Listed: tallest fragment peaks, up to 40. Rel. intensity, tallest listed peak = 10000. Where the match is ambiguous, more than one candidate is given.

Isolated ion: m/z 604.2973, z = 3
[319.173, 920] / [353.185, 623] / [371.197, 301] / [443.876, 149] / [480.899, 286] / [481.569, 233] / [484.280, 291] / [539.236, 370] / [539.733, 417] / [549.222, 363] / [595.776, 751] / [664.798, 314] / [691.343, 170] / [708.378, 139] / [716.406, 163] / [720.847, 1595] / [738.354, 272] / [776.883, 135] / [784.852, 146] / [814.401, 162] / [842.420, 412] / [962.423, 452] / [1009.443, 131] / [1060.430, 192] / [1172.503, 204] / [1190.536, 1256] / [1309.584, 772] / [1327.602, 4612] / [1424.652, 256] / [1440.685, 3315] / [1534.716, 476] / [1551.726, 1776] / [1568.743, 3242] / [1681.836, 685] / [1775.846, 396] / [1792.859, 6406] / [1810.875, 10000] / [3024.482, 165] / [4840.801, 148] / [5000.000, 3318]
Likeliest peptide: ELQLHIDQERDDGSR
Estimated probability: 0.99
Modifications: none; Elemental formula: C73H119N25O29; Theoretical neutral mass: 1809.8606 Da; Error: +5.3 ppm; Share of listed intensity explained: 71%; Bonds covered: 9 of 14; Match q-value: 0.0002; Measured neutral mass: 1809.870 Da
Peaks accounted for: 1810.88: precursor+, 1327.60: y11+, 1440.69: y12+, 1568.74: y13+, 1551.73: y13-NH3+, 720.85: y12++, 1190.54: y10+, 319.17: y3+, 1309.58: y11-H2O+, 595.78: y10++, 1681.84: y14+, 353.19: b3-H2O+, 962.42: y8+, 539.73: y9++ 13C, 539.24: y9++, 549.22: y5+, 371.20: b3+, 484.28: b4+, 480.90: y12+++, 738.35: b12-NH3++, 1060.43: y9-NH3+, 716.41: b6-H2O+

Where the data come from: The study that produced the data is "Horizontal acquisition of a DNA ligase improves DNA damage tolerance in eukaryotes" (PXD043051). The analysed material came from Adineta vaga. The sample: material: whole animal soluble protein extract. Digested with trypsin. Data acquired on timsTOF Pro.